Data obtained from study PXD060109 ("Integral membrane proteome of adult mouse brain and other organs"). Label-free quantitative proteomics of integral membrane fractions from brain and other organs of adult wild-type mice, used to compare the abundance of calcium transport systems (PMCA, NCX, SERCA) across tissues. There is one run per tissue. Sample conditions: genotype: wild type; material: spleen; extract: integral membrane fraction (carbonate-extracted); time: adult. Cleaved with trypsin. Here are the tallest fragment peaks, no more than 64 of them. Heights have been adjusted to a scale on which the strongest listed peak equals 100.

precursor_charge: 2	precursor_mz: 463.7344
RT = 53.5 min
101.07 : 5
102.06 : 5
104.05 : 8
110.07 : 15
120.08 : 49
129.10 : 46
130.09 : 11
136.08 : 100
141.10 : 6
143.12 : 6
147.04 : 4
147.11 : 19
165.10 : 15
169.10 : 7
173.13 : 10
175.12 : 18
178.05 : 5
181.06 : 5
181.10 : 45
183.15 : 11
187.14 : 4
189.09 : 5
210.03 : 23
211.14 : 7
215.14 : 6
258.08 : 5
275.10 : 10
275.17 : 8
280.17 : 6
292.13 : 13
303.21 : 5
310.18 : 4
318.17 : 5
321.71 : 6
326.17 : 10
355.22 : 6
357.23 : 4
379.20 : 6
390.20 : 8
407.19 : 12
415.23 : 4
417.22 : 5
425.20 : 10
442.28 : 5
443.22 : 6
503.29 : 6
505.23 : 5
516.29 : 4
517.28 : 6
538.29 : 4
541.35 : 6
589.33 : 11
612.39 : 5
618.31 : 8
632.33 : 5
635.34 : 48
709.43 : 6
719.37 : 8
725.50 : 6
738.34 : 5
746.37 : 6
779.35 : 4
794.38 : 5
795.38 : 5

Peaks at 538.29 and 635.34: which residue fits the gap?
The observed gap, 97.05, agrees with the residue mass of proline (P), 97.05.

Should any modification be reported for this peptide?
Yes, the following: formylation on S5.

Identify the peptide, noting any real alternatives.
YQPIS[Formyl]YK
Chance of being right: 0.90

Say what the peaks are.
101.07: imm Q, 129.10: y1-H2O, 130.09: y1-NH3, 136.08: imm Y, 147.11: y1, 275.10: b2-NH3, 292.13: b2, 310.18: y2, 318.17: y5 2+, 326.17: internal PIS[Formyl], 407.19: y3-H2O, 425.20: y3, 538.29: y4, 618.31: y5-NH3, 635.34: y5, 746.37: y6-NH3

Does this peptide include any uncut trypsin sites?
The peptide contains none.